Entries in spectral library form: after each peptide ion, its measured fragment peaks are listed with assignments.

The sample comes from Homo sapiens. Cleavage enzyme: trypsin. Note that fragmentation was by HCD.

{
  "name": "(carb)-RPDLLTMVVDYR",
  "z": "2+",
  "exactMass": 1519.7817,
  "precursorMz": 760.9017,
  "peakList": [[120.08, 12], [129.10, 80], [130.09, 28], [136.08, 95, "immonium Y"], [140.08, 11], [147.11, 54], [157.11, 20, "y1-H2O"], [158.09, 33, "y1-NH3"], [175.12, 108, "y1"], [177.10, 12], [183.09, 23], [183.15, 30], [200.11, 92, "b1"], [206.09, 21], [211.14, 19], [213.09, 28, "PD internal"], [215.14, 14, "LT internal"], [228.17, 12], [251.10, 21], [253.18, 14], [254.16, 11], [260.20, 28], [265.12, 64], [293.11, 66], [321.16, 58, "y2-NH3"], [326.17, 36, "PDL internal"], [327.20, 10], [338.18, 999, "y2"], [339.24, 18], [340.21, 11], [350.13, 28], [352.16, 14], [361.24, 19], [369.19, 46], [372.18, 13], [378.14, 13], [395.17, 52, "b3-NH3"], [412.19, 98, "b3"], [419.16, 12], [432.28, 22], [436.18, 20, "y3-NH3"], [437.17, 14], [439.25, 11, "PDLL internal"], [485.26, 11, "b8 2+"], [508.25, 20, "b4-NH3"], [522.29, 10], [542.36, 24], [552.28, 13, "y4"], [614.39, 19], [638.36, 15, "b5"], [646.41, 21], [651.34, 17, "y5"], [671.34, 14, "PDLLTM internal"], [678.91, 12], [730.39, 19], [730.88, 52], [739.39, 313], [745.48, 28], [752.38, 231, "prec-NH3 2+"], [782.39, 24, "y6"], [824.52, 13], [827.44, 11], [853.42, 13, "b7-NH3"], [870.45, 36, "b7"], [873.58, 36], [883.43, 74, "y7"], [926.51, 24], [952.49, 15, "b8-NH3"], [969.52, 33, "b8"], [986.66, 16], [996.51, 49, "y8"], [1025.58, 12], [1068.60, 23], [1083.71, 48], [1085.61, 11], [1094.60, 24], [1109.60, 125, "y9"], [1111.63, 21], [1123.58, 42], [1140.61, 171], [1166.59, 181, "b10-NH3"], [1183.61, 246, "b10"], [1207.60, 12, "y10-NH3"], [1224.63, 24, "y10"], [1227.77, 17], [1321.68, 124, "y11"], [1346.66, 11, "b11"]]
}
P(correct): 0.99

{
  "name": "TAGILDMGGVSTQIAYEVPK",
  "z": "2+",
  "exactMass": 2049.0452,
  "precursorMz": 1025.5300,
  "peakList": [[123.92, 40], [230.12, 55, "b3"], [244.17, 512, "y2"], [260.04, 54], [293.07, 53], [315.20, 225, "a4"], [329.18, 89], [343.20, 120, "b4"], [343.24, 223, "y3"], [346.97, 58], [401.65, 78], [401.69, 73], [456.28, 67, "b5"], [465.47, 66], [472.28, 61, "y4"], [553.30, 67, "b6-H2O"], [571.31, 223, "b6"], [665.86, 82, "y13-H2O 2+"], [667.84, 58], [702.35, 88, "b7"], [706.38, 82, "y6"], [828.95, 77], [900.45, 80], [915.46, 363, "b10"], [942.11, 235], [942.45, 231], [942.78, 274], [969.52, 81], [978.55, 999], [1008.01, 87], [1012.07, 75], [1017.02, 85, "prec-NH3 2+"], [1018.00, 79], [1048.59, 82, "y9"], [1074.07, 537], [1135.60, 564, "y10"], [1234.65, 92, "y11"], [1292.70, 93], [1330.72, 92, "y13-H2O"], [1344.69, 134, "b14"], [1348.72, 418, "y13"], [1479.75, 88, "y14"], [1594.78, 248, "y15"], [1707.89, 131, "y16"], [1806.92, 81, "b18"]]
}
P(correct): 0.99

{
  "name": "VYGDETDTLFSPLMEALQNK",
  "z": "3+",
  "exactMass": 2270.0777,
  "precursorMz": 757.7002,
  "peakList": [[101.07, 83, "immonium Q"], [102.06, 54, "immonium E"], [104.05, 79, "immonium M"], [110.07, 49], [120.08, 999, "immonium F"], [129.10, 171, "y1-H2O"], [130.09, 50, "y1-NH3"], [136.08, 354, "immonium Y"], [141.10, 62], [147.11, 102, "y1"], [157.10, 49, "SP-CO internal"], [159.09, 189], [169.10, 92], [173.13, 64], [175.12, 157], [183.15, 269, "PL-CO internal"], [185.09, 65, "SP internal"], [185.17, 66], [189.07, 52], [201.12, 83], [204.13, 72], [211.14, 227, "PL internal"], [215.10, 55], [215.14, 53, "TL internal"], [219.15, 71], [226.12, 62], [229.12, 85], [233.17, 74], [235.14, 298, "a2"], [242.15, 63, "LQ internal"], [244.09, 143], [258.15, 51], [261.16, 185, "y2"], [263.14, 117, "b2"], [273.13, 56], [298.18, 54, "SPL internal"], [299.06, 113], [301.12, 91], [302.15, 85, "b3-H2O"], [304.16, 97], [315.17, 48], [332.13, 50, "MEA internal"], [343.16, 61], [357.18, 106], [359.03, 74], [371.20, 74, "y3-H2O"], [372.19, 110, "y3-NH3"], [389.22, 110, "y3"], [400.19, 211], [415.04, 48], [471.23, 54, "PLME internal"], [502.30, 153, "y4"], [511.79, 58], [515.22, 73], [522.28, 275, "y9 2+"], [533.29, 62], [540.30, 128], [542.27, 72, "PLMEA internal"], [573.33, 184, "y5"], [614.36, 160], [627.31, 315], [645.37, 529], [655.35, 49, "PLMEAL internal"], [681.24, 64], [700.88, 151], [702.38, 236, "y6"], [709.89, 196], [721.83, 54], [722.33, 55], [755.41, 78], [759.42, 257], [780.31, 48, "b7"], [786.47, 67], [815.96, 126], [833.42, 412, "y7"], [863.34, 129, "b8-H2O"], [871.48, 59], [881.35, 125, "b8"], [889.46, 52], [895.37, 53], [908.41, 48], [909.42, 60], [925.41, 62], [937.50, 138], [946.50, 182, "y8"], [976.43, 97, "b9-H2O"], [994.44, 139, "b9"], [1002.55, 66], [1022.56, 92], [1026.53, 65, "y9-NH3"], [1043.56, 454, "y9"], [1056.49, 68], [1072.48, 97], [1079.59, 125], [1130.59, 181, "y10"], [1211.53, 61], [1277.66, 88, "y11"], [1289.72, 123], [1345.59, 53], [1418.76, 47]]
}
P(correct): 0.99